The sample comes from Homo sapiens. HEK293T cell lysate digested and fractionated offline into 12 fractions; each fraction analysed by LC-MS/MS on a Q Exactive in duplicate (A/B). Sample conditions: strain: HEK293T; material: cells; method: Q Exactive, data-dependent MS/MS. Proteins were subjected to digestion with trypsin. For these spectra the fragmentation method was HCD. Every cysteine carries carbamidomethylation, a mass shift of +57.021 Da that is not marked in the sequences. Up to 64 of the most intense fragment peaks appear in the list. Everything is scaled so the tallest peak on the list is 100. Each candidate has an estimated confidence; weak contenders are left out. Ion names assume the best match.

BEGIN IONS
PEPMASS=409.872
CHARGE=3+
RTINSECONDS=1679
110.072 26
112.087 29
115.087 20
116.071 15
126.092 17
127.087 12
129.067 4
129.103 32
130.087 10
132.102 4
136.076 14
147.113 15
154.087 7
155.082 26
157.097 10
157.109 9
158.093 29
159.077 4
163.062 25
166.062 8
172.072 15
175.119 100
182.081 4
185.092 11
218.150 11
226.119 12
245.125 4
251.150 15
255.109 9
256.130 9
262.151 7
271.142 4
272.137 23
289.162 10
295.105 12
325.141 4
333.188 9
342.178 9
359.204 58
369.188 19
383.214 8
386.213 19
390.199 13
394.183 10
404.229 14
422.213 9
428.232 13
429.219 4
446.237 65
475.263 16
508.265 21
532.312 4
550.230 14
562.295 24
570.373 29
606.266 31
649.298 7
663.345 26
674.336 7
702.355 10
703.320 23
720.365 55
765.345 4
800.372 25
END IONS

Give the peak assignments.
{"imm R-NH3": 112.087, "y1-H2O": 157.109, "y1-NH3": 158.093, "y1": 175.119, "y2-NH3": 245.125, "b2-NH3": 255.109, "y2": 262.151, "b2": 272.137, "y3-NH3": 342.178, "y3": 359.204, "internal DRP": 369.188, "b3": 428.232, "y4": 446.237, "b4-NH3": 508.265, "y5": 606.266, "y6": 703.320, "b6-NH3": 765.345, "y7": 800.372}

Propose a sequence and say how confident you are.
RDRPPCSPSR 99%